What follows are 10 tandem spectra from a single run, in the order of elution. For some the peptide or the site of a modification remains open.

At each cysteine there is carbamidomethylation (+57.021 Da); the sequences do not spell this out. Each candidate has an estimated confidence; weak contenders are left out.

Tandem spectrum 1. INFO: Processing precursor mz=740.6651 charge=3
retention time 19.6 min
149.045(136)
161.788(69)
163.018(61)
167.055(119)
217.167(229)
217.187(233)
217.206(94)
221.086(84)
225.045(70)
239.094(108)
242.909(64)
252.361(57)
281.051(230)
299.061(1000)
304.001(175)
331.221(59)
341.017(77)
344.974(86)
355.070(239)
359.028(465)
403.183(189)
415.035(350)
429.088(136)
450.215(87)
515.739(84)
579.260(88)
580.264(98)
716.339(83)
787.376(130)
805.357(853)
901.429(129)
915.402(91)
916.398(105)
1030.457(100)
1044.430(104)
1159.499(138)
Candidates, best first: {"KIEESEANEEQQPEESSEK": 0.90}
Error: +1.0 ppm; Protein's organism: Danio rerio; Order not shown by the fragments: K1-E6, P13-E14, S16-K19
Fragment ions: 805.357 = y7; 403.183 = y7 2+; 1159.499 = b10; 787.376 = b7; 901.429 = b8; 916.398 = y8-NH3; 1044.430 = y9-NH3; 1030.457 = b9; 580.264 = b10 2+; 915.402 = y8-H2O; 579.260 = y5; 450.215 = y4; 515.739 = b9 2+; 716.339 = b6

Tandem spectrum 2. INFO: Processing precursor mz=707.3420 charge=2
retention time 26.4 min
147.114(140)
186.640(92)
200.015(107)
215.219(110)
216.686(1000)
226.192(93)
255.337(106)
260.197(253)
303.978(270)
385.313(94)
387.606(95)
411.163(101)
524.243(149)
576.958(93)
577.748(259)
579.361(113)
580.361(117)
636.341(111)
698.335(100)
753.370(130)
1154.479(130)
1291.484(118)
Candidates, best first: {"DASHLHSYQDIK": 0.90}
Error: +0.7 ppm; Protein's organism: Danio rerio; Order not shown by the fragments: D1-H4, S7-D10
Fragment ions: 577.748 = b10 2+; 260.197 = y2; 524.243 = b5; 147.114 = y1; 753.370 = y6; 1154.479 = b10; 411.163 = b4; 698.335 = prec-H2O 2+

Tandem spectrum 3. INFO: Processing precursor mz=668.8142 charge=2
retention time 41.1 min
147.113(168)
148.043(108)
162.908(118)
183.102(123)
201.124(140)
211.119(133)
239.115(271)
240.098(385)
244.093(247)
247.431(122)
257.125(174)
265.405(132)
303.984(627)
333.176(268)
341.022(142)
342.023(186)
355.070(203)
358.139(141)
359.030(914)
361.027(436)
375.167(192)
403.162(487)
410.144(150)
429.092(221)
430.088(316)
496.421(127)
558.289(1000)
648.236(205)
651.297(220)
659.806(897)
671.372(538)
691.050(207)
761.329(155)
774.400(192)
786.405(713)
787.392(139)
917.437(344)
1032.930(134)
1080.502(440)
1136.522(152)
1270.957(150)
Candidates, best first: {"QQYMDLPQGEK": 0.99}
Error: +0.7 ppm; Protein's organism: Danio rerio; Order not shown by the fragments: P7-Q8, G9-E10
Fragment ions: 558.289 = y5; 659.806 = prec-H2O 2+; 786.405 = y7; 671.372 = y6; 403.162 = b3-NH3; 1080.502 = y9; 240.098 = b2-NH3; 917.437 = y8; 239.115 = b2-H2O; 333.176 = y3; 257.125 = b2; 147.113 = y1; 761.329 = b6-H2O

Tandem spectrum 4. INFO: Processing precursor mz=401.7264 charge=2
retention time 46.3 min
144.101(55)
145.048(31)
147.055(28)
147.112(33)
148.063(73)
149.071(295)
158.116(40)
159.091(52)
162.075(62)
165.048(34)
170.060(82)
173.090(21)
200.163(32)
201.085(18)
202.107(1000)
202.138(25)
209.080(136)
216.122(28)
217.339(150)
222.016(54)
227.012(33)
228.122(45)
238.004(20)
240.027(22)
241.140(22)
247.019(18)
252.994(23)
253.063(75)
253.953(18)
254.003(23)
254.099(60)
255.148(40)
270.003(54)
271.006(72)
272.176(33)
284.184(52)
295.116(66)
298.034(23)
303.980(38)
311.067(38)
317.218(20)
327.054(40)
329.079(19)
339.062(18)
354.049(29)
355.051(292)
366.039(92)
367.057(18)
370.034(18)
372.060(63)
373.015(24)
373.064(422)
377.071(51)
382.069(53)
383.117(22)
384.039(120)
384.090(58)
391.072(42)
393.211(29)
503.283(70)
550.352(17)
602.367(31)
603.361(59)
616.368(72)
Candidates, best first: {"WLADAVK": 0.90}
Error: -0.3 ppm; Protein's organism: Danio rerio; Order not shown by the fragments: A3-D4, A5-V6
Fragment ions: 616.368 = y6; 503.283 = y5; 159.091 = imm(W); 147.112 = y1; 272.176 = a2; 393.211 = prec-NH3 2+; 317.218 = y3

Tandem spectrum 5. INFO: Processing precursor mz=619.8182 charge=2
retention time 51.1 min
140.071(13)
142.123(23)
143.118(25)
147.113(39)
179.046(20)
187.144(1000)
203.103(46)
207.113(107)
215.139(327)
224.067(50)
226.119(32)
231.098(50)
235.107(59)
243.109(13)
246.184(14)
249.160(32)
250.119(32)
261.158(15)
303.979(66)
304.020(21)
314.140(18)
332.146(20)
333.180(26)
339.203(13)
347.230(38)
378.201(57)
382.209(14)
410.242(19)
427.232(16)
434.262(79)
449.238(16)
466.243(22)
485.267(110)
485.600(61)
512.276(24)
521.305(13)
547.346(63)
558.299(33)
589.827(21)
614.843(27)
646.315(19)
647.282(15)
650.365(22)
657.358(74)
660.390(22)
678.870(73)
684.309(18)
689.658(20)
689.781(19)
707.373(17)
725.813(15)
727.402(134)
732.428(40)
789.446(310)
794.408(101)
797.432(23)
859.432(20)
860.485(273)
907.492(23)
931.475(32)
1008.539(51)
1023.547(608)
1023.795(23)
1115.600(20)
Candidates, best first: {"TETLSGEFINK": 0.90}
Error: +2.3 ppm; Protein's organism: Danio rerio; Order not shown by the fragments: T1-E2, G6-E7, F8-I9
Fragment ions: 794.408 = y7; 1008.539 = y9; 231.098 = b2; 203.103 = a2; 147.113 = y1; 907.492 = y8; 332.146 = b3; 314.140 = b3-H2O; 707.373 = y6; 261.158 = y2; 521.305 = y4

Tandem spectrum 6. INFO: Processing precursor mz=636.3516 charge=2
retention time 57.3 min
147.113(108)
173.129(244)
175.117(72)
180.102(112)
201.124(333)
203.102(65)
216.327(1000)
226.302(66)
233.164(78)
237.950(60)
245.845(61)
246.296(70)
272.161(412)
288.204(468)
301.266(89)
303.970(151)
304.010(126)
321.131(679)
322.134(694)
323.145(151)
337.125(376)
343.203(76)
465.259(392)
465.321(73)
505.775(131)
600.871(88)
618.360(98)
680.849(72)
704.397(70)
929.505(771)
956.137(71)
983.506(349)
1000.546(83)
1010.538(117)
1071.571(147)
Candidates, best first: {"SLAAPVDSGVLSR": 0.99}
Error: +0.4 ppm; Protein's organism: Danio rerio; Order not shown by the fragments: S1-L2, P5-D7, S8-L11
Fragment ions: 929.505 = y9; 272.161 = b3; 465.259 = y9 2+; 983.506 = y10-NH3; 201.124 = b2; 173.129 = a2; 1071.571 = y11; 1010.538 = b11; 618.360 = y6; 1000.546 = y10; 343.203 = b4; 175.117 = y1

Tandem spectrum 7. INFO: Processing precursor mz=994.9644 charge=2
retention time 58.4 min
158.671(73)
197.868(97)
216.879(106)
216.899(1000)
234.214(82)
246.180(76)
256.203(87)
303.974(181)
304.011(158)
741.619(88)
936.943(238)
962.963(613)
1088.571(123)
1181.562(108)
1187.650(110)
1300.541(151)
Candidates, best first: {"MEQEHM(ox)VNWVEQSVVK": 0.60, "M(ox)EQEHMVNWVEQSVVK": 0.25}
Protein's organism: Danio rerio
Fragment ions under the best match: 962.963 = prec-CH4SO 2+; 1300.541 = b10; 1088.571 = y9; 1187.650 = y10; 246.180 = y2

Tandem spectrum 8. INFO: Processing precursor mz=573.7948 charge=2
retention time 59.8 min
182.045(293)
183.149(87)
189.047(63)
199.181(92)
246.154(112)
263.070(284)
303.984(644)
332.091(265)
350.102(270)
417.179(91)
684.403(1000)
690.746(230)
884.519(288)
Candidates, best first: {"DM(ox)SLPVLEAR": 0.90}
Error: -0.0 ppm; Protein's organism: Danio rerio; Order not shown by the fragments: D1-M2, P5-E8, A9-R10
Fragment ions: 684.403 = y6; 884.519 = y8; 263.070 = b2; 350.102 = b3; 332.091 = b3-H2O; 246.154 = y2

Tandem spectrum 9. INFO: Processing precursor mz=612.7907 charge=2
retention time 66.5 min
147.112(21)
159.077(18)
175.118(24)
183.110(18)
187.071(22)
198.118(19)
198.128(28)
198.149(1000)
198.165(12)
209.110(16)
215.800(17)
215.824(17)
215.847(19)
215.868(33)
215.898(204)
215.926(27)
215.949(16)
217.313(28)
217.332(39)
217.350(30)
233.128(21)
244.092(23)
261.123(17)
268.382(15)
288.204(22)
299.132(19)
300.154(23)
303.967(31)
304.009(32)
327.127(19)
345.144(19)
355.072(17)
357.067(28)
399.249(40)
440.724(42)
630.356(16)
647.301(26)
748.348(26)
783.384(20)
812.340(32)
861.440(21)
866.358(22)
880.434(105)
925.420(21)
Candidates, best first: {"ADGTPPNFFMK": 0.90}
Error: +1.9 ppm; Protein's organism: Danio rerio; Order not shown by the fragments: A1-D2, P6-M10
Fragment ions: 880.434 = y7; 440.724 = y7 2+; 244.092 = b3; 187.071 = b2; 147.112 = y1; 783.384 = y6; 345.144 = b4; 327.127 = b4-H2O; 159.077 = a2; 261.123 = y2-NH3

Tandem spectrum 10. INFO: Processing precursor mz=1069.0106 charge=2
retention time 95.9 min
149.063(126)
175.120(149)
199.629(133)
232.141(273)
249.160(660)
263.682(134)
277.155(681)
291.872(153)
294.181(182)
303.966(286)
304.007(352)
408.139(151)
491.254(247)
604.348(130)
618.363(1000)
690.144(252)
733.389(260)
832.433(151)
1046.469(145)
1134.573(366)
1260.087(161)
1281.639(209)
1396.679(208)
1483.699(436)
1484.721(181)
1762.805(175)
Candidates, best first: {"YIVDYSDFSSQVDPNIFK": 0.99}
Error: +0.7 ppm; Protein's organism: Danio rerio; Order not shown by the fragments: Y1-I2, V3-D4, S9-V12, P14-I16, F17-K18
Fragment ions: 618.363 = y5; 277.155 = b2; 249.160 = a2; 1483.699 = y13; 1134.573 = y10; 733.389 = y6; 491.254 = b4; 1281.639 = y11; 1396.679 = y12; 294.181 = y2

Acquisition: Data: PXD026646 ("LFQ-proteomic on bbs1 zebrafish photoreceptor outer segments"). Organism: Danio rerio. Recorded for this sample: material: photoreceptor outer segments (retina); genotype: bbs1 knockout; time: adult, 5 months; extract: sucrose gradient enriched outer segments. The digesting enzyme was trypsin. The peptide ions were fragmented by HCD; the mass spectrometer was Q Exactive HF.